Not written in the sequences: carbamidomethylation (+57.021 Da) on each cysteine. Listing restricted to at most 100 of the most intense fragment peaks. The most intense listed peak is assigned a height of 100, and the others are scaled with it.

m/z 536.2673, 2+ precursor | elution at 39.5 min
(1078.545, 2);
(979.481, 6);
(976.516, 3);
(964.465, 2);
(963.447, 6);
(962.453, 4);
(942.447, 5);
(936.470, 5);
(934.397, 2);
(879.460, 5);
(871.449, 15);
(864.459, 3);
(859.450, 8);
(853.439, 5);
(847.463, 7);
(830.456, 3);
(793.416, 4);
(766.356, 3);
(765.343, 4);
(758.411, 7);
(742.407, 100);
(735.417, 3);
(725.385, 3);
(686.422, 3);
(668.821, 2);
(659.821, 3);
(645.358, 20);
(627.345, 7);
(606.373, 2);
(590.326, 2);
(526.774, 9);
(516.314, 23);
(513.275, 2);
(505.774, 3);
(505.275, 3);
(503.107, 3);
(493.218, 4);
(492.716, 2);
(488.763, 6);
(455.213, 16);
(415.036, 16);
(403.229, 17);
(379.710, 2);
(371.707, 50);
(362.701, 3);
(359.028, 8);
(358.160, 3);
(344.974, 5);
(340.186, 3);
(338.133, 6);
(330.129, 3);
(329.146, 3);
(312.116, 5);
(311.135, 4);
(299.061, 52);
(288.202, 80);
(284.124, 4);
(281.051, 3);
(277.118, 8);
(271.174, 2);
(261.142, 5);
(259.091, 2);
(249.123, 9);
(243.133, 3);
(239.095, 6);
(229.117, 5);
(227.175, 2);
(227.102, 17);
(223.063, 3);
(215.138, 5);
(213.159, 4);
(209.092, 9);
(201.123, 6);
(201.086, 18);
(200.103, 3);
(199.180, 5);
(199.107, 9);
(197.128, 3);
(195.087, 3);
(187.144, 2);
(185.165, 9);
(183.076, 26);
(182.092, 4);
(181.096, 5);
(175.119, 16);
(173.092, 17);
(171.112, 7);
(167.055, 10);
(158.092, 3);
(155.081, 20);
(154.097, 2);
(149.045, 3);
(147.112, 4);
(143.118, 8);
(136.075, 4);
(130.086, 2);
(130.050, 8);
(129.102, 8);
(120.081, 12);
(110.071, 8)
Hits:
1) Q[Deamidated]AEPELDLR [98%]
Modifications: deamidation on Q1 | Monoisotopic mass: 1070.5244 Da | Bond coverage: 7 of 8 | From protein: Calpastatin (CAST, P20810) | Position in protein: 302-310 | Species: Homo sapiens | Neutral mass: 1070.520 Da | Residues the ladder does not order: Q1-A2
Annotation: 158.09 [y1-NH3], 173.09 [a2], 175.12 [y1], 183.08 [b2-H2O], 199.11 [EP-CO internal], 201.09 [b2], 201.12 [LD-CO internal], 209.09 [EP-H2O internal], 215.14 [EL-CO internal], 227.10 [EP internal], 229.12 [LD internal], 243.13 [EL internal], 271.17 [y2-NH3], 288.20 [y2], 312.12 [b3-H2O], 330.13 [b3], 340.19 [PEL internal], 358.16 [ELD internal], 362.70 [y6-H2O++], 371.71 [y6++], 403.23 [y3], 455.21 [PELD internal], 516.31 [y4], 627.35 [y5-H2O], 645.36 [y5], 725.39 [y6-NH3], 742.41 [y6], 853.44 [y7-H2O], 871.45 [y7]

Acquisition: Source species: Homo sapiens. Peptides were generated by digestion with trypsin. Frag. method: HCD.